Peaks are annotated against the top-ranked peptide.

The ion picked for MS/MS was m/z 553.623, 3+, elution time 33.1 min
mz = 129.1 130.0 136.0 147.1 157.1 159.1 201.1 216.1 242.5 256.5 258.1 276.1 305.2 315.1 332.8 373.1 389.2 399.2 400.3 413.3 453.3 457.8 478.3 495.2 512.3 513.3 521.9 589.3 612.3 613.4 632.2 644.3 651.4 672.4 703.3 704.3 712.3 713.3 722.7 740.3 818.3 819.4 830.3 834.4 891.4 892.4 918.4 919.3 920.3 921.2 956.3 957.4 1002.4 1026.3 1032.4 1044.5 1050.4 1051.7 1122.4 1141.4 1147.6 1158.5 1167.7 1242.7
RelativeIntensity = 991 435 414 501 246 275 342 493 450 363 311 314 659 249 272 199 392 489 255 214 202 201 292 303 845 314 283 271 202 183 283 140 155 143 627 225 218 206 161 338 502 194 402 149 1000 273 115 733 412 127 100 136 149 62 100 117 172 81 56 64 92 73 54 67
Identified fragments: 129.1 (y1-H2O) | 512.3 (b4) | 919.3 (y8) | 305.2 (b5²⁺) | 703.3 (y6) | 818.3 (y7) | 147.1 (y1) | 399.2 (b3) | 920.3 (y8 isotope) | 389.2 (y3) | 256.5 (b4²⁺) | 740.3 (b6) | 513.3 (b4 isotope) | 276.1 (y2) | 495.2 (b4-NH3) | 589.3 (y5) | 704.3 (y6 isotope) | 712.3 (a6) | 819.4 (y7 isotope) | 1050.4 (y9) | 956.3 (b8) | 1147.6 (y10)
Candidate: NQRIPMTDNSLIEK
Assignment confidence: 99%
Competing matches: nothing close
Mods: none
Monoisotopic mass: 1657.8458 Da
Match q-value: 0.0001
Organism: Xenopus laevis

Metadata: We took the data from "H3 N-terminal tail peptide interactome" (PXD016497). The sample derives from Xenopus laevis. Conditions of this sample: material: egg extract; extract: biotinylated H3.3 N-terminal tail peptide pull-down, streptavidin beads. Cleavage enzyme: trypsin. Data were collected with HCD fragmentation on Orbitrap Fusion. MS2 resolution: low (0.5 m/z tolerance).